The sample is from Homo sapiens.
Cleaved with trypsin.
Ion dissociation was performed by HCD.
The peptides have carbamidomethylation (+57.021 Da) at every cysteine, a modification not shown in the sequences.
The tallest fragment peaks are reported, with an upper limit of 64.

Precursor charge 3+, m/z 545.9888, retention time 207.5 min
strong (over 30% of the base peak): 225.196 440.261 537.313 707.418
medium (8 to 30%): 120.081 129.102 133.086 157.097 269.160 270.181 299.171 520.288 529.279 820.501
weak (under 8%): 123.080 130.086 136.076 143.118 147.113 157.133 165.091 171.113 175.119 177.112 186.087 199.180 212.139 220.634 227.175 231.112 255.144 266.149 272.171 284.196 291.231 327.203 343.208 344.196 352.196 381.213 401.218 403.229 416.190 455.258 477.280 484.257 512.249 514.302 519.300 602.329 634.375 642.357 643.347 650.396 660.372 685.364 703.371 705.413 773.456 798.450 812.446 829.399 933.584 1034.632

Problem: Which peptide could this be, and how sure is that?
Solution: [+43.0058]-LLGQFTLIGIPPAPR, very strong, 99%

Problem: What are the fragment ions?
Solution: immonium F at 120.081 | a1 at 129.102 | internal-LG-CO at 143.118 | b1 at 157.097 | internal-LG at 171.113 | y1 at 175.119 | internal-GQ at 186.087 | internal-LI-CO at 199.180 | y4++ at 220.634 | internal-LI at 227.175 | y2-NH3 at 255.144 | internal-PPA at 266.149 | y5++ at 269.160 | b2 at 270.181 | y2 at 272.171 | internal-LIG at 284.196 | internal-LGQ at 299.171 | b3 at 327.203 | y3 at 343.208 | y4 at 440.261 | b4 at 455.258 | y5-NH3 at 520.288 | y5 at 537.313 | b5 at 602.329 | y6 at 650.396 | b6-H2O at 685.364 | b6 at 703.371 | y7 at 707.418 | b7-H2O at 798.450 | y8 at 820.501 | y9 at 933.584 | y10 at 1034.632

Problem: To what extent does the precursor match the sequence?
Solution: Computed m/z 545.9909, giving -3.8 ppm error.

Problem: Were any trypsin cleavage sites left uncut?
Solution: Missed cleavages: none.

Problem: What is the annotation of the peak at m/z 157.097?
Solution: That's b1 at m/z 157.097, in other words the first residue (L), charge 1+.